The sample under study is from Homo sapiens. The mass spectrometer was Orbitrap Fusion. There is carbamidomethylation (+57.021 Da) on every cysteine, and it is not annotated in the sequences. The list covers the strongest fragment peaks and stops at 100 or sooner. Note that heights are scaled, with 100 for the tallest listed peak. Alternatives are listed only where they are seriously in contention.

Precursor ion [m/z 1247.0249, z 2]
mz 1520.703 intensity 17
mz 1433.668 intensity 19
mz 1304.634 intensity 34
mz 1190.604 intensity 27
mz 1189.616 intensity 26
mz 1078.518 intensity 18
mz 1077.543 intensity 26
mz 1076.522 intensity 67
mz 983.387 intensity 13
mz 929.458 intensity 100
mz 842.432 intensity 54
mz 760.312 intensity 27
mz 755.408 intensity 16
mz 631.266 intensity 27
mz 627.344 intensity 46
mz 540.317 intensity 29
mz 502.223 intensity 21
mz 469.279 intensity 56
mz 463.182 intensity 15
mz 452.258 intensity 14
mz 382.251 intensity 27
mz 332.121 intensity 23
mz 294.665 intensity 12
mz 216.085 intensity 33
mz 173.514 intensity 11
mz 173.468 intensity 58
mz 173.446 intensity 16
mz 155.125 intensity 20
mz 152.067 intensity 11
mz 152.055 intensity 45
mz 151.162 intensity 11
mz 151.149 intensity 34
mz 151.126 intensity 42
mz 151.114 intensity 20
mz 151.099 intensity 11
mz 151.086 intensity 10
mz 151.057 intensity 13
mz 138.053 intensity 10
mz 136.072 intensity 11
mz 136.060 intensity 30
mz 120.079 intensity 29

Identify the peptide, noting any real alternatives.
GLFS(ph)DEEDSEDLFSSQSASNLK(+8)
Probability correct: 98%

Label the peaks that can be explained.
120.079 Imm-F; 155.125 y1; 382.251 y3; 452.258 y4-NH3; 469.279 y4; 502.223 b5-H3PO4; 540.317 y5; 627.344 y6; 631.266 b6-H3PO4; 755.408 y7; 760.312 b7-H3PO4; 842.432 y8; 929.458 y9; 1076.522 y10; 1077.543 y10 isotope; 1189.616 y11; 1190.604 y11 isotope; 1304.634 y12; 1433.668 y13; 1520.703 y14

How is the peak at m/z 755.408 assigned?
The ion y7 gives the peak at m/z 755.408; it corresponds to the last 7 residues (QSASNLK), charge 1+.

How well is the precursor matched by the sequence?
Referenced to the computed m/z of 1247.0252, the error is -0.3 ppm.